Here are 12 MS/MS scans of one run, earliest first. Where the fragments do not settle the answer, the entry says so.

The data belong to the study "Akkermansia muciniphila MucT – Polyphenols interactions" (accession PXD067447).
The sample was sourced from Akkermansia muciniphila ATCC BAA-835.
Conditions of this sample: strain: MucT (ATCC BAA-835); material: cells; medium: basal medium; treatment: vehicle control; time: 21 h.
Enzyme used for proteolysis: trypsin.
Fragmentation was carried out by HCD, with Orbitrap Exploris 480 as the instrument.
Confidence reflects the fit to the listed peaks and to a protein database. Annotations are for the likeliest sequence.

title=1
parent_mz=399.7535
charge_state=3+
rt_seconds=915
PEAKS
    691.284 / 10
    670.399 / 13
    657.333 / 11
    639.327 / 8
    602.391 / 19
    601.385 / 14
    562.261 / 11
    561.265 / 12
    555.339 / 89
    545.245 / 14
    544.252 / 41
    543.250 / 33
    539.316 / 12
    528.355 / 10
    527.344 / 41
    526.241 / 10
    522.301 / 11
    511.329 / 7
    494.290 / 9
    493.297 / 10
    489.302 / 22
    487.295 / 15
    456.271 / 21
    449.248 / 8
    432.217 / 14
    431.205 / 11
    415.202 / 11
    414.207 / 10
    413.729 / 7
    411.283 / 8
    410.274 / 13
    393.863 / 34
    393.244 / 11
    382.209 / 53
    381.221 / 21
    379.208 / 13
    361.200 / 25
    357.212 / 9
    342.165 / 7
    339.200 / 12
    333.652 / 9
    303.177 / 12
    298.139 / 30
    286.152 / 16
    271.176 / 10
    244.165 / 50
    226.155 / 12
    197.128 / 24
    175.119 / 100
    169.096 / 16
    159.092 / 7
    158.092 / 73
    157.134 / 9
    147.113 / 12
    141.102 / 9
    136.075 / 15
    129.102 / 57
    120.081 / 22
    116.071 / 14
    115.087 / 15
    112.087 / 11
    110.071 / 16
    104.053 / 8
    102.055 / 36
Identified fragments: none made
Hits: unidentified
Observed mass: 1196.239 Da

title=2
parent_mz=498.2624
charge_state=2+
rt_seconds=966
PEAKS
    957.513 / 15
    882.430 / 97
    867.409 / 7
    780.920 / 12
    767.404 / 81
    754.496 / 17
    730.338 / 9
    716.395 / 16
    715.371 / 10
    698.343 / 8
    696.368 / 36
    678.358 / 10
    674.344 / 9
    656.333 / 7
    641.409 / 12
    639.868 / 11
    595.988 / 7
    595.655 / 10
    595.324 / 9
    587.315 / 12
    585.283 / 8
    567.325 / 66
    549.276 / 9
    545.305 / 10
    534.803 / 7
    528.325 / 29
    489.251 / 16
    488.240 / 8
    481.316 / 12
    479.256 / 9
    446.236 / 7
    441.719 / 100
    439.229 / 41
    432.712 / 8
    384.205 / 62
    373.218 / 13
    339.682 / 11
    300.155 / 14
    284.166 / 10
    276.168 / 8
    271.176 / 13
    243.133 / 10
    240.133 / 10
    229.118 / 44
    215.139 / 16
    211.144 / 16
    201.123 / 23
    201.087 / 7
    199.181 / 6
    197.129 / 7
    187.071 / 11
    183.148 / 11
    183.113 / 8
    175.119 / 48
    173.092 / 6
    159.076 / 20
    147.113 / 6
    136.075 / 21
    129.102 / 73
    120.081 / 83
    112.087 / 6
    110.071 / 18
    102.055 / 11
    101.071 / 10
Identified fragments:
| m/z | ion |
|---|---|
| 147.113 | y1 |
| 567.325 | y4 |
| 284.166 | y4++ |
| 696.368 | y5 |
| 767.404 | y6 |
| 384.205 | y6++ |
| 882.430 | y7 |
| 441.719 | y7++ |
| 229.118 | b2 |
| 300.155 | b3 |
| 129.102 | y1-H2O |
| 678.358 | y5-H2O |
| 339.682 | y5-H2O++ |
| 432.712 | y7-H2O++ |
| 201.123 | a2 |
| 489.251 | prec-H2O++ |
| 159.076 | internal-DA-CO |
| 173.092 | internal-AE-CO |
| 187.071 | internal-DA |
| 201.087 | internal-AE |
| 102.055 | imm. E |
| 112.087 | imm. R-NH3 |
| 136.075 | imm. Y |
Hits:
#1 LDAEYTRK (0.35)
#2 anything else (0.65)
Observed mass: 994.510 Da

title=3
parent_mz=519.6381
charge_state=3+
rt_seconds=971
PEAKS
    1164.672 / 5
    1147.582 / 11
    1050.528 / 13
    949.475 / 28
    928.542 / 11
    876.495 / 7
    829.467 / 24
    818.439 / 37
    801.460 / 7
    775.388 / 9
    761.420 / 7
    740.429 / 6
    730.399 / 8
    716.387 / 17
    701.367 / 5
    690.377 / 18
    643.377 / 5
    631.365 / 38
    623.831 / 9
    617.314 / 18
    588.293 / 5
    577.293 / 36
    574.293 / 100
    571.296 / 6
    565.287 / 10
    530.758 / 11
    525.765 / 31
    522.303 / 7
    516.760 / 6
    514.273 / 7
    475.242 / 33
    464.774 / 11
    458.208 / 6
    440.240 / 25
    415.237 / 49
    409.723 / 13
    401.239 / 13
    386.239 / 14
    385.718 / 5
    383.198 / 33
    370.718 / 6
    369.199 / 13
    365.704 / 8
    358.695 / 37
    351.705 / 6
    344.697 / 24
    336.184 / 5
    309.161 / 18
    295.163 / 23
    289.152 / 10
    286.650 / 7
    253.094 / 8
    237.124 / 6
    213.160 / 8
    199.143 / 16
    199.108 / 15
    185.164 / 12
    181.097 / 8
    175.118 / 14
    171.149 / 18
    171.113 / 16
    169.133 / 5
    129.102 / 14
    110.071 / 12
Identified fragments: none made
Hits: no peptide assigned
Observed mass: 1555.892 Da
Part of the spectrum fits: KHDHVVLVPTMGALHAGHR (4+), giving y1 175.118, y3 369.199, y5 577.293, b5 617.314, y6 690.377, b6 716.387, y7 761.420, y8 818.439, b7 829.467, b8 928.542, y9 949.475, y10 1050.528, y11 1147.582

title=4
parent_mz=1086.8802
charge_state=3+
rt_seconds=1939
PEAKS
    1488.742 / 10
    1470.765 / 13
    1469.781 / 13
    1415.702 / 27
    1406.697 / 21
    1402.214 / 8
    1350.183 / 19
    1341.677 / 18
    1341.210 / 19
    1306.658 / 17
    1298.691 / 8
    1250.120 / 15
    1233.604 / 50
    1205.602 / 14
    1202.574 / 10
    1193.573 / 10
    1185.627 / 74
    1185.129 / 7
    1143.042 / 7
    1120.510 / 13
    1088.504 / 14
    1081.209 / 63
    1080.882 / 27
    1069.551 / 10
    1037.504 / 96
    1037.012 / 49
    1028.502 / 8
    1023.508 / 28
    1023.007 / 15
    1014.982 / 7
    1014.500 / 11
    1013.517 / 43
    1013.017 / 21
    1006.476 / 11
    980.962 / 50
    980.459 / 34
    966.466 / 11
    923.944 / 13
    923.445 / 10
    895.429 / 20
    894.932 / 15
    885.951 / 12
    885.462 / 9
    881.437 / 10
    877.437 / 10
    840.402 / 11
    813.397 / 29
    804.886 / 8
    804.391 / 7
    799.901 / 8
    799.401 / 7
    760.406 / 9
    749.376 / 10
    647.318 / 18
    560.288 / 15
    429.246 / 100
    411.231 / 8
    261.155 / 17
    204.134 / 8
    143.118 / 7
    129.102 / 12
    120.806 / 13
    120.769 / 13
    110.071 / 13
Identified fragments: none made
Hits: unidentified
Observed mass: 3257.619 Da
Part of the spectrum fits: RFMQSVQENLPGTHYGNLPGGTLLSMPAGGK (3+), giving y2 204.134, y3 261.155, y5 429.246, y6 560.288, y7 647.318, b6 749.376, y8 760.406, b7 877.437, b8 1006.476, y13 1185.627, b10 1233.604, y16 1469.781

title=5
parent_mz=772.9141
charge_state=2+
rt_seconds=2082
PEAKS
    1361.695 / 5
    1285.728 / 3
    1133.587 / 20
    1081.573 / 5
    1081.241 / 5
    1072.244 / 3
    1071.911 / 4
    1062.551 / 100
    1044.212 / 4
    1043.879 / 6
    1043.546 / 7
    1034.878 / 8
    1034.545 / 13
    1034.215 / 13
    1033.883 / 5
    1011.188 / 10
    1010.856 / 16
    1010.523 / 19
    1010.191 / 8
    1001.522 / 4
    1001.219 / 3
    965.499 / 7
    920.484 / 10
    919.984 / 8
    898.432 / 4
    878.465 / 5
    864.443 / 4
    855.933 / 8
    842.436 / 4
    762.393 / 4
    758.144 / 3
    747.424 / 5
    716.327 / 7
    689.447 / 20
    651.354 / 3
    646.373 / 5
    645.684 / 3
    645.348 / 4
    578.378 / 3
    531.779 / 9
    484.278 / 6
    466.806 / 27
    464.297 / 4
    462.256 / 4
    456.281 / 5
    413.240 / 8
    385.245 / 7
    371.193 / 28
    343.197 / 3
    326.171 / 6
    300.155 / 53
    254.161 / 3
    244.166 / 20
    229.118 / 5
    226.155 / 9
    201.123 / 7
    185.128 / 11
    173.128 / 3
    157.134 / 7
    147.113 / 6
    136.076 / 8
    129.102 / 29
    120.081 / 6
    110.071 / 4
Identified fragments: none made
Hits: not identified
Observed mass: 1543.814 Da

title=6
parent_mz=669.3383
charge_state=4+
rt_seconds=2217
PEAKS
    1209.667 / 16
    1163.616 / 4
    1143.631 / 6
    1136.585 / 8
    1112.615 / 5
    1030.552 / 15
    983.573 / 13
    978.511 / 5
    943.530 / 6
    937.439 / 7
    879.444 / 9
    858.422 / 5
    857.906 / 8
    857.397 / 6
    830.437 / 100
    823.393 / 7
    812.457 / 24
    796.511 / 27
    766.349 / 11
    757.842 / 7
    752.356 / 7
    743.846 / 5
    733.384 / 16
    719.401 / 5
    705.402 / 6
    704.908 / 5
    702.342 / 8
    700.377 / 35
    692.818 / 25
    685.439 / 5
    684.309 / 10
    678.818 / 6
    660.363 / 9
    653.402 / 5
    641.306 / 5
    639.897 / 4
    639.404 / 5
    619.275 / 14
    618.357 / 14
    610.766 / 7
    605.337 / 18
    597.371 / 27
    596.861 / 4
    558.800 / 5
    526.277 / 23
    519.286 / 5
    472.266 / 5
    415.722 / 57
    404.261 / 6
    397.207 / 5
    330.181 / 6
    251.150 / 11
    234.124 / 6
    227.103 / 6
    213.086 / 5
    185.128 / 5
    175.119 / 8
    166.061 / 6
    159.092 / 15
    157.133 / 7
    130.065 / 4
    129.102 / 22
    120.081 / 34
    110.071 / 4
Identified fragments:
| m/z | ion |
|---|---|
| 404.261 | y3 |
| 519.286 | y4 |
| 618.357 | y5 |
| 733.384 | y6 |
| 830.437 | y7 |
| 415.722 | y7++ |
| 943.530 | y8 |
| 472.266 | y8++ |
| 1030.552 | y9 |
| 1143.631 | y10 |
| 251.150 | b2 |
| 752.356 | b6 |
| 823.393 | b7 |
| 937.439 | b8 |
| 692.818 | b11++ |
| 766.349 | b12++ |
| 129.102 | y1-H2O |
| 610.766 | b10-NH3++ |
| 684.309 | b11-NH3++ |
| 757.842 | b12-NH3++ |
| 857.397 | b14-H2O++ |
| 857.906 | b14-NH3++ |
| 213.086 | internal-PD |
| 110.071 | imm. H |
| 120.081 | imm. F |
| 159.092 | imm. W |
Hits:
#1 IHDKEEANWNFFLSLPDVDRTK (0.99)
Mods: none
Calculated mass: 2673.3187 Da
Precursor error: +2.0 ppm
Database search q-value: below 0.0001
Protein: Pyruvate flavodoxin/ferredoxin oxidoreductase domain protein (Amuc_0799, B2UQ98)
Location: 789-810
Observed mass: 2673.324 Da
Probably mixed in: RVLIDAKPEGLLPEWLR (3+), giving y1 175.119, b5 597.371, y5 700.377, y8 983.573, y9 1112.615, y10 1209.667

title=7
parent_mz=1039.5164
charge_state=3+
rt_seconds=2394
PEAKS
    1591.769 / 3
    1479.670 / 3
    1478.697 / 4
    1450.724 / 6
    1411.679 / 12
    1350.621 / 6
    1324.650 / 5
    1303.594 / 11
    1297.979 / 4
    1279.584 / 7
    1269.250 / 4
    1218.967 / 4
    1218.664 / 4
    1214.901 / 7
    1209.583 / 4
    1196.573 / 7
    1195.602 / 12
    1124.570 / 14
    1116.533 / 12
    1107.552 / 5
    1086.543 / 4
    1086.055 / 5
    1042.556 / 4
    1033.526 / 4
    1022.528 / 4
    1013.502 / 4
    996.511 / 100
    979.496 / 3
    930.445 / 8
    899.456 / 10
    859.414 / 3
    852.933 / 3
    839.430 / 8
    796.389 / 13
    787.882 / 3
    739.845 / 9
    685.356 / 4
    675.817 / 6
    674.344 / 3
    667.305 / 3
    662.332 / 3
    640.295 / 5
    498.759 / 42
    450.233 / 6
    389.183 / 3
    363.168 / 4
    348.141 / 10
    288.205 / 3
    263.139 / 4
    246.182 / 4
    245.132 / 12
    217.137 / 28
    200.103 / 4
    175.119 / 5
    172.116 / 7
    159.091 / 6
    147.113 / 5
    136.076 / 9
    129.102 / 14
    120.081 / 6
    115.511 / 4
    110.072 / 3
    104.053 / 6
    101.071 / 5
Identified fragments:
| m/z | ion |
|---|---|
| 175.119 | y1 |
| 288.205 | y2 |
| 674.344 | y5 |
| 899.456 | y7 |
| 450.233 | y7++ |
| 996.511 | y8 |
| 498.759 | y8++ |
| 1124.570 | y9 |
| 1107.552 | y9-NH3 |
| 263.139 | b5-NH3++ |
| 1303.594 | b12-H2O |
| 200.103 | internal-AQ |
| 363.168 | internal-YAQ |
| 101.071 | imm. Q |
| 136.076 | imm. Y |
| 159.091 | imm. W |
Hits:
#1 K(ac)LGSNNACAWYAQLISETQPPQEQELR (0.90)
Mods: acetylation on K1
Calculated mass: 3115.5033 Da
Precursor error: +7.7 ppm
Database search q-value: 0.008
Protein: Sel1 repeat family protein (CXU09_07820, A0AAP8NKJ0)
Location: 322-348
Observed mass: 3115.527 Da

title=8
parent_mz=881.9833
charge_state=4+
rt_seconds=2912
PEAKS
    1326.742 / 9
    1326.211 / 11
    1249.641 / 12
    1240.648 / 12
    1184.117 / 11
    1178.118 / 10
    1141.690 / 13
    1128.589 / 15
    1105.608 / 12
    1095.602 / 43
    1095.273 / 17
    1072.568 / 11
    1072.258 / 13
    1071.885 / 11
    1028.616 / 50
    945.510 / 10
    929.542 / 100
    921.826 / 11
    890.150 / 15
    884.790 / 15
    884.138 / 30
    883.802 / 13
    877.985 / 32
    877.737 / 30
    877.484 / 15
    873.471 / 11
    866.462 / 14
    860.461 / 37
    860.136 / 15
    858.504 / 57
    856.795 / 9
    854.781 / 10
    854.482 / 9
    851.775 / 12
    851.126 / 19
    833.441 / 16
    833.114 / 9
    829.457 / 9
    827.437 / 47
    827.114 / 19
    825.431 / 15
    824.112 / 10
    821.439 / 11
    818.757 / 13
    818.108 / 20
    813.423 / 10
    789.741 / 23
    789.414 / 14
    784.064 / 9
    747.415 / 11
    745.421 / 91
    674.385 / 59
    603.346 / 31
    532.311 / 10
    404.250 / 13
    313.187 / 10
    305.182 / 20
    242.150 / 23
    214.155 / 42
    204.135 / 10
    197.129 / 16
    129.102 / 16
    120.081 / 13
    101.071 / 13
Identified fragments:
| m/z | ion |
|---|---|
| 204.135 | y2 |
| 305.182 | y3 |
| 404.250 | y4 |
| 532.311 | y5 |
| 603.346 | y6 |
| 674.385 | y7 |
| 745.421 | y8 |
| 858.504 | y9 |
| 929.542 | y10 |
| 1028.616 | y11 |
| 1141.690 | y12 |
| 242.150 | b2 |
| 313.187 | b3 |
| 1128.589 | b19++ |
| 833.114 | b21+++ |
| 129.102 | y1-H2O |
| 825.431 | b14-NH3++ |
| 1240.648 | b21-NH3++ |
| 101.071 | a1 |
| 214.155 | a2 |
| 877.484 | prec-H2O++++ |
| 120.081 | imm. F |
| 833.441 | b21+++ iso1 |
| 877.737 | prec-H2O++++ iso1 |
| 877.985 | prec-H2O++++ iso2 |
Hits:
#1 QLAELEQQKEREALKEQFGQLVALAAAQVTGK (0.90)
Mods: none
Calculated mass: 3523.8998 Da
Precursor error: +1.2 ppm
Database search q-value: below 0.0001
Protein: ATP synthase subunit b (atpF, B2UNX8)
Location: 124-155
Observed mass: 3523.904 Da

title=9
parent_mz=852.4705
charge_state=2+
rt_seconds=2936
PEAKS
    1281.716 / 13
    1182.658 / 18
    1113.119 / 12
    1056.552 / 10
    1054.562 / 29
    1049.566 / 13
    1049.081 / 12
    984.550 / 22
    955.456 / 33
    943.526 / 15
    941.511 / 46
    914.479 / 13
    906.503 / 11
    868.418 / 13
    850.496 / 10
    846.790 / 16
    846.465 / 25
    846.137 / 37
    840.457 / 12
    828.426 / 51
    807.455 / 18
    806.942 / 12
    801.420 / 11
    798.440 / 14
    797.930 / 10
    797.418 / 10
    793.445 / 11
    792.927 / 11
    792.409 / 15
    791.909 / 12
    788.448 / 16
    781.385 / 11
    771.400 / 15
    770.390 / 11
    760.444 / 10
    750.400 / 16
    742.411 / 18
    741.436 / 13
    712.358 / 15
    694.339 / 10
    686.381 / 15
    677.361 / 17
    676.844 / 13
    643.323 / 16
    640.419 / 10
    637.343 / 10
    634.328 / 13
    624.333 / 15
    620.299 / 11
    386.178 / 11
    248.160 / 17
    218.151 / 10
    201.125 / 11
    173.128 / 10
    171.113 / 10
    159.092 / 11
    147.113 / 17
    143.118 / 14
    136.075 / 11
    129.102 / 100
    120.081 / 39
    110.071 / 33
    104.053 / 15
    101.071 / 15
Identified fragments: none made
Hits: no confident match
Observed mass: 1702.926 Da

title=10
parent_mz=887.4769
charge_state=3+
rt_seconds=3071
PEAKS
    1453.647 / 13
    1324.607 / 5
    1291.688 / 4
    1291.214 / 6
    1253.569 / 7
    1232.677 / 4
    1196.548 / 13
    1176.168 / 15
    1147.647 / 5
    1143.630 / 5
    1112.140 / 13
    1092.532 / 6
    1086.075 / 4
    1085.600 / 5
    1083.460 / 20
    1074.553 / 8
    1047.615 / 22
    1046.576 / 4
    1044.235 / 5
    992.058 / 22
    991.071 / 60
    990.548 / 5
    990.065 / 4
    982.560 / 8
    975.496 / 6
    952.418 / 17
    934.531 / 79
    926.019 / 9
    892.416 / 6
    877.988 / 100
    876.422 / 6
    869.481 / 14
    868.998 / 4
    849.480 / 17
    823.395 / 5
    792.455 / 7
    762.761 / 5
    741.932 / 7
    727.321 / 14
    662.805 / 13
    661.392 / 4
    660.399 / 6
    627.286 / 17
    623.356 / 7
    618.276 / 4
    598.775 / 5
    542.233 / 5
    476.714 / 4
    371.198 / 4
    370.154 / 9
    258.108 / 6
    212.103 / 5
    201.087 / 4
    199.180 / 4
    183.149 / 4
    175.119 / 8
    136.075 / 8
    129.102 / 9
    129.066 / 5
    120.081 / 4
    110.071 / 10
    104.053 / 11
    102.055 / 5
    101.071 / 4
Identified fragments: none made
Hits: no reliable match
Observed mass: 2659.409 Da

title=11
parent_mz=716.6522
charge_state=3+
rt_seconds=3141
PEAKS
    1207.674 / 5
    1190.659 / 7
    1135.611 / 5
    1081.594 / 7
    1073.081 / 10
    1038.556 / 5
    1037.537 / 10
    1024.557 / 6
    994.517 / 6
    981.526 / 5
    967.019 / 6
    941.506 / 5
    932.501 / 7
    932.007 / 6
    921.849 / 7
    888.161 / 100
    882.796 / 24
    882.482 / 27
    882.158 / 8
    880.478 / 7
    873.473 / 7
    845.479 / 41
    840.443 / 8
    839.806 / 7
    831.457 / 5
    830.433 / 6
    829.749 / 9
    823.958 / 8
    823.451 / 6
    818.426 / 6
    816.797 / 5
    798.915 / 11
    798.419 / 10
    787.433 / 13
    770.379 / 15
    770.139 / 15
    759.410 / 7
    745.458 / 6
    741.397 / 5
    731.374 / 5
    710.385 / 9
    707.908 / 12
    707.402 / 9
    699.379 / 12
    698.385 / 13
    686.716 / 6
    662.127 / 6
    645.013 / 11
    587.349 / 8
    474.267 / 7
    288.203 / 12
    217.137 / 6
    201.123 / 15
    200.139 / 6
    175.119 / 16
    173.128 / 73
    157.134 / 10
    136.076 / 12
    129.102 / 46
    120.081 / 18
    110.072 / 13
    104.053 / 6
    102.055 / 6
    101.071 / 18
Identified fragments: none made
Hits: unassigned
Observed mass: 2146.935 Da

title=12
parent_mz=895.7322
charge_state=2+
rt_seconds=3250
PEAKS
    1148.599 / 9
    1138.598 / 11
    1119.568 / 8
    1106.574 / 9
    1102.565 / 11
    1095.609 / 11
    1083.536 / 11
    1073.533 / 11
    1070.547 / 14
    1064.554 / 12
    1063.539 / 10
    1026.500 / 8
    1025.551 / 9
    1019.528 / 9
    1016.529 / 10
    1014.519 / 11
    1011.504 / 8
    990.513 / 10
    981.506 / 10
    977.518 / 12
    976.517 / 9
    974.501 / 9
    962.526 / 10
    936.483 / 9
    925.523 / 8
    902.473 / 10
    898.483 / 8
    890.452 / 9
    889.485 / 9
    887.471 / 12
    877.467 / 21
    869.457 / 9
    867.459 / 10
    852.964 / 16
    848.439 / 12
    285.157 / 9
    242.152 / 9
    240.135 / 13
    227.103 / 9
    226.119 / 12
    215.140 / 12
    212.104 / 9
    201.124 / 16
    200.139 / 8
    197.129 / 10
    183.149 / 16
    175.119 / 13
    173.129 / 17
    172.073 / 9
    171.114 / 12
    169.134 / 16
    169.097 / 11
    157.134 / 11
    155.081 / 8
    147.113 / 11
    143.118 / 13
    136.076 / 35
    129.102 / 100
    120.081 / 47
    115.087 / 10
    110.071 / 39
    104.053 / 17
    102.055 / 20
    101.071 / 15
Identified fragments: none made
Hits: not identified
Observed mass: 1789.450 Da